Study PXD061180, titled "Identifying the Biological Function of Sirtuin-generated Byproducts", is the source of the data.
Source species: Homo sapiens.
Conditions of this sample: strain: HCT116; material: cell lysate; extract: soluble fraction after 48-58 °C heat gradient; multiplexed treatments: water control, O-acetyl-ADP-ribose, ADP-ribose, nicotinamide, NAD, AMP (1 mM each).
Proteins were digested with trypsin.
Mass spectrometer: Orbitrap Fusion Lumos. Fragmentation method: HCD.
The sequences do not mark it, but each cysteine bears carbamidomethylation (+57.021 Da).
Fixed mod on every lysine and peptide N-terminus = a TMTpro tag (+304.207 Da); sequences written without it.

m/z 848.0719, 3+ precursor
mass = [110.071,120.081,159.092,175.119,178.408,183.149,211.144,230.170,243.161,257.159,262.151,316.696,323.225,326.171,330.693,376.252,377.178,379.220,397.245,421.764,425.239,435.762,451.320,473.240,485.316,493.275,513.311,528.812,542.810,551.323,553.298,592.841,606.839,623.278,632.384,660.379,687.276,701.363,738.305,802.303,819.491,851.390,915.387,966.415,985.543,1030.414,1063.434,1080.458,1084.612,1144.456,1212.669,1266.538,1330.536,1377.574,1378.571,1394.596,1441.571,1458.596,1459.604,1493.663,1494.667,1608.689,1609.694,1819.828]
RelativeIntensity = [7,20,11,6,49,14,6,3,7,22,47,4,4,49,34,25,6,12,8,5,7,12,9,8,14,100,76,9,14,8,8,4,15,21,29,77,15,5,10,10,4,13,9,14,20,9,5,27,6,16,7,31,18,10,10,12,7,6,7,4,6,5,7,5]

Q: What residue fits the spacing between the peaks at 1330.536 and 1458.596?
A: The difference is 128.060, which corresponds to glutamine (Q), residue mass 128.059.

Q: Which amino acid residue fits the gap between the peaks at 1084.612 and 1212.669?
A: The gap is 128.057, which matches glutamine (Q), residue mass 128.059.

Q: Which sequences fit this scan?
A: AHFPLDVQWNDLDYM[Oxidation]DSR, confident

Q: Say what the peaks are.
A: 493.275 = b6++; 660.379 = b3+; 513.311 = b2+; 326.171 = int PLD; 262.151 = y2+; 330.693 = b3++; 1266.538 = y10-CH4SO+; 632.384 = a3+; 1080.458 = y9-CH4SO+; 376.252 = b1+; 257.159 = b2++; 623.278 = y5-CH4SO+; 985.543 = b6+; 120.081 = immonium F; 1330.536 = y10+; 1144.456 = y9+; 606.839 = b8++; 687.276 = y5+; 183.149 = int PL-CO; 485.316 = a2+; 542.810 = b7++; 966.415 = y8-CH4SO+; 851.390 = y7-CH4SO+; 435.762 = b5++; 379.220 = b4++; 1394.596 = y11-CH4SO+; 159.092 = immonium W; 738.305 = y6-CH4SO+; 802.303 = y6+; 915.387 = y7+; 1030.414 = y8+; 473.240 = int FPLD; 553.298 = int PLDVQ; 1609.694 = y13-CH4SO+ M+1; 425.239 = int PLDV; 1212.669 = b8+; 1441.571 = y11-NH3+; 110.071 = immonium H; 1459.604 = y11+ M+1; 1494.667 = y12-CH4SO+ M+1; 1084.612 = b7+; 1458.596 = y11+; 211.144 = int PL; 377.178 = y3+; 175.119 = y1+; 1608.689 = y13-CH4SO+; 1493.663 = y12-CH4SO+

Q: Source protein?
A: Lysosomal alpha-glucosidase (GAA, P10253), residues 394 to 411.

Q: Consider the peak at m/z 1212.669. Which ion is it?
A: For m/z 1212.669, the assignment is b8+: the first 8 residues (AHFPLDVQ), charge 1+.

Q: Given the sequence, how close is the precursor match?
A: The calculated m/z comes out at 848.0712, for an error of +0.8 ppm.